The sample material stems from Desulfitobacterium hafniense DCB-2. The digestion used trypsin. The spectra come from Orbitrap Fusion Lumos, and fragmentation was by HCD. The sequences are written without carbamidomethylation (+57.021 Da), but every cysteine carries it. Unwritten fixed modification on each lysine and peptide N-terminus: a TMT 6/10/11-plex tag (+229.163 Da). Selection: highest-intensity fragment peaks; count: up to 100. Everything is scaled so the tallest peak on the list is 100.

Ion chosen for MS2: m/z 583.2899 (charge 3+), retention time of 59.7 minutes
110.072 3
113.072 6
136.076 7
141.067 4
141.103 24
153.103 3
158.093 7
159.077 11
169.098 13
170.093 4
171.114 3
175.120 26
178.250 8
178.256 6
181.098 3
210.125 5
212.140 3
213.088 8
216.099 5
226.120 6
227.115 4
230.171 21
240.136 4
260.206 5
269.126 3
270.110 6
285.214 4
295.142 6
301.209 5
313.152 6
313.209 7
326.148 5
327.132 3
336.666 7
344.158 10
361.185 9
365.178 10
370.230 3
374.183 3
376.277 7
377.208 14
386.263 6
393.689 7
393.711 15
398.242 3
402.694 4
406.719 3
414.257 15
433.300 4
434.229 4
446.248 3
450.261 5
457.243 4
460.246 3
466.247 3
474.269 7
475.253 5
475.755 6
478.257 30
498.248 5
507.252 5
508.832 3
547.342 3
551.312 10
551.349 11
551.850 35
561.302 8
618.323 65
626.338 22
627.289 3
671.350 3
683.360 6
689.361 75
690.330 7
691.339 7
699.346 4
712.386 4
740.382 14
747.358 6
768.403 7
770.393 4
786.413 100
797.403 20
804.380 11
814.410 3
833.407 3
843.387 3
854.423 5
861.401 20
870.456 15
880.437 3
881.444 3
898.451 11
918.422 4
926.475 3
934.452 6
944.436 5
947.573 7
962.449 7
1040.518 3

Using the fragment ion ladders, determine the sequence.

The precursor is at m/z 583.2899, its charge is 3+, and its neutral mass is 1746.848 Da.

y series, C-terminal end first, starting from the mass of water plus a proton (19.018):
y1 175.120: +156.102 = R
y 361.185: +186.065 = a gap, perhaps W, or A + D, or E + G
y 474.269: +113.084 = L/I
y 561.302: +87.033 = S
y 618.323: +57.021 = G
y 689.361: +71.038 = A
y 786.413: +97.052 = P
MH+ exceeds the last y ion by 961.44, corresponding to an unassigned stretch

The b series is read from the N-terminus and starts from a proton (1.007):
b1 377.208: +376.201 = M(+15.99) with the terminal +229.16
b2 478.257: +101.049 = T
b4 690.330: +212.073 = a gap, perhaps D + P
b5 747.358: +57.028 = G
b6 804.380: +57.022 = G
b7 861.401: +57.021 = G
b8 962.449: +101.048 = T

These steps get as far as M(ox)T<gap 212.073>GGGTPAGSL<gap 186.065>R, leaving the gaps open. Leu and Ile weigh the same, so both are written L.

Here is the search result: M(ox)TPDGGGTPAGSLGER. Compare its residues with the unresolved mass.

PD weighs 212.080, for the gap of 212.073.
GE weighs 186.064, for the gap of 186.065.
The peptide's calculated mass is 1746.841 Da.

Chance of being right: 99%
Identified fragments:
mz,ion
786.41,y8
689.36,y7
618.32,y6
478.26,b2
175.12,y1
141.10,int(PA-CO)
626.34,b4-CH4SO
230.17,cleaved tag
797.40,b7-CH4SO
861.40,b7
414.26,b2-CH4SO
393.71,y8++
377.21,b1
740.38,b6-CH4SO
169.10,int(PA)
159.08,int(GT)
898.45,b8-CH4SO
804.38,b6
344.16,y3-NH3
361.19,y3
561.30,y5
213.09,int(PD)
962.45,b8
474.27,y4
158.09,y1-NH3
768.40,y8-H2O
690.33,b4
313.15,int(GGTP)
683.36,b5-CH4SO
226.12,int(PAG)
270.11,int(PDG)
747.36,b5
934.45,a8
216.10,int(GGT)
944.44,b8-H2O
450.26,a2
457.24,y4-NH3
141.07,int(GT-H2O)
671.35,y7-H2O
171.11,int(LG)
327.13,int(PDGG)
926.48,y10-H2O
627.29,y14-NH3++
460.25,b2-H2O
1040.52,y12-H2O
833.41,a7
181.10,y3++
843.39,b7-H2O